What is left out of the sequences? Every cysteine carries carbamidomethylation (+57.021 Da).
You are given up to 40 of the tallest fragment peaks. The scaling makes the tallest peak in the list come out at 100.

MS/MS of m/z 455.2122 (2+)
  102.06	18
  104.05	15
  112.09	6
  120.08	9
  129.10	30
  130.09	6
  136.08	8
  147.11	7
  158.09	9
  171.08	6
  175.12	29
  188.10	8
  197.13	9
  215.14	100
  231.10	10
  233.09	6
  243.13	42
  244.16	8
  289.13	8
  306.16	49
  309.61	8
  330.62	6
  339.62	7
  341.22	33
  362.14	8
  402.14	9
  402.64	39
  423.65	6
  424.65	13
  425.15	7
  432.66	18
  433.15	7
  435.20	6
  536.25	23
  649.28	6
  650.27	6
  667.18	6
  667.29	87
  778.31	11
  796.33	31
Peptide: LEMTEMR (very high)
PTMs: none
Monoisotopic mass: 908.4096 Da
Precursor mass error: +0.3 ppm
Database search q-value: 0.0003
Observed mass: 908.410 Da
Order not shown by the fragments: none
Fragment matches: 102.06 is E immonium, 104.05 is M immonium, 112.09 is R-NH3 immonium, 158.09 is y1-NH3, 175.12 is y1, 215.14 is a2, 231.10 is int. TE, 233.09 is int. MT, 243.13 is b2, 289.13 is y2-NH3, 306.16 is y2, 362.14 is int. EMT, 435.20 is y3, 536.25 is y4, 649.28 is y5-H2O, 667.29 is y5, 778.31 is y6-H2O, 796.33 is y6

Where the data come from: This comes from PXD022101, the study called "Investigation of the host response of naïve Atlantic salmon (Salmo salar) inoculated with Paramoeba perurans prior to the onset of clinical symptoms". The biological source of the sample is Salmo salar. Conditions of this sample: material: blood serum. The digesting enzyme was trypsin. Setup: Q Exactive, HCD.